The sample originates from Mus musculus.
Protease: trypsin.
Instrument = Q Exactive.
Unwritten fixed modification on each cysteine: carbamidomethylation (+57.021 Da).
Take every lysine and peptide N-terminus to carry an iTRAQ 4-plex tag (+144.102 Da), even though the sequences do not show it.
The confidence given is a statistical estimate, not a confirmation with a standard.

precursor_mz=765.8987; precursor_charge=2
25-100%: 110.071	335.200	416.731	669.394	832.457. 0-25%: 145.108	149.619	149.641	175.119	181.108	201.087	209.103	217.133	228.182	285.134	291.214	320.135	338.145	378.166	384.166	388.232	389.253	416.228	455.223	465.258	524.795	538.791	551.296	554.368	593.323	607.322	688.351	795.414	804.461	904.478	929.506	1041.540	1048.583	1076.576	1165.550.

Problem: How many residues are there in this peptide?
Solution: Residue count: 10.

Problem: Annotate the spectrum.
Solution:
| m/z | ion |
|---|---|
| 455.22 | y4 |
| 554.37 | b2 +HK |
| 669.39 | b3 +D |
| 832.46 | b4 +Y |
| 929.51 | b5 +P |
| 465.26 | b5(2+) |
| 1076.58 | b6 +F |
| 538.79 | b6(2+) |
| 607.32 | b7(2+) +H |
| 804.46 | a4 |
| 1048.58 | a6 |
| 181.11 | internal-HA-28 |
| 201.09 | internal-AE |
| 209.10 | internal-HA |
| 285.13 | internal-FH |
| 320.14 | internal-HAE-18 |
| 338.15 | internal-HAE |
| 388.23 | internal-KD |
| 551.30 | internal-KDY |
| 110.07 | imm. H |
| 145.11 | tag ion |

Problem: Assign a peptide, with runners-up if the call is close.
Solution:
- HKDYPFHAEV | 99%

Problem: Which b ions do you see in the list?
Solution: b2, b3, b4, b5, b6 and b7.

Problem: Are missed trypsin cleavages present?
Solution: 1: after K2.

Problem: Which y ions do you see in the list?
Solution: y4.

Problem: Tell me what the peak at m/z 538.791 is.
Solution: That peak, m/z 538.791, is b6(2+): the first 6 residues (HKDYPF), charge 2+.